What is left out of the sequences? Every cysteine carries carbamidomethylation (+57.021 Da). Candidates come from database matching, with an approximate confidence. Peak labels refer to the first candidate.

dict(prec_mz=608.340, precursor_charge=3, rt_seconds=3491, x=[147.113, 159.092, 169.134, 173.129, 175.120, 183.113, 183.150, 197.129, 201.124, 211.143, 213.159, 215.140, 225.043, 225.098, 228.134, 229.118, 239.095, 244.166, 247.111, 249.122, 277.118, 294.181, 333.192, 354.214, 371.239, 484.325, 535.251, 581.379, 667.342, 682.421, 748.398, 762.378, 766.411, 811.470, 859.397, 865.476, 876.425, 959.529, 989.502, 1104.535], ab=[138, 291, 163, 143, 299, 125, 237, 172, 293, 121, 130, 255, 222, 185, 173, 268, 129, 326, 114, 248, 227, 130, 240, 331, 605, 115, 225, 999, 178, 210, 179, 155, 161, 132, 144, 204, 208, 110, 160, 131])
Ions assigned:
y1: 175.12
y3: 371.24
y4: 484.33
y5: 581.38
y6: 682.42
y7: 811.47
b6: 667.34
b7: 766.41
b8: 865.48
y3-NH3: 354.21
b7-H2O: 748.40
a2: 215.14
internal PV-CO: 169.13
internal IS-CO: 173.13
internal IS-H2O: 183.11
internal PL-CO: 183.15
internal PV: 197.13
internal IS: 201.12
internal PL: 211.14
internal SH: 225.10
internal FE-CO: 249.12
internal FE: 277.12
Peptide candidates:
1) LEISHSVVFETPLPVR [0.99]
PTMs: none; Source protein: La-related protein 1A (MMYC01_204359, A0A175W735); Residues: 326-341; Taxon: Madurella mycetomatis
Probable second peptide in the scan: IDLNNLSDWK [z=2] - y1 147.11, b2 229.12, y2 333.19, y4 535.25, y6 762.38, y7 876.43, y8 989.50, y9 1104.54

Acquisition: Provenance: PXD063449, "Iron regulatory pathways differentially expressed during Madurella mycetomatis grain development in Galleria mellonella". Species: Madurella mycetomatis. Recorded for this sample: strain: MM55; material: mycelia; treatment: iron limitation; time: 7 days; medium: iron-deplete yeast nitrogen base with glucose and glutamine, pH 6.5; extract: SDS lysate, FASP tryptic digest. Proteins were subjected to digestion with trypsin. Instrument = Q Exactive; fragmentation = HCD.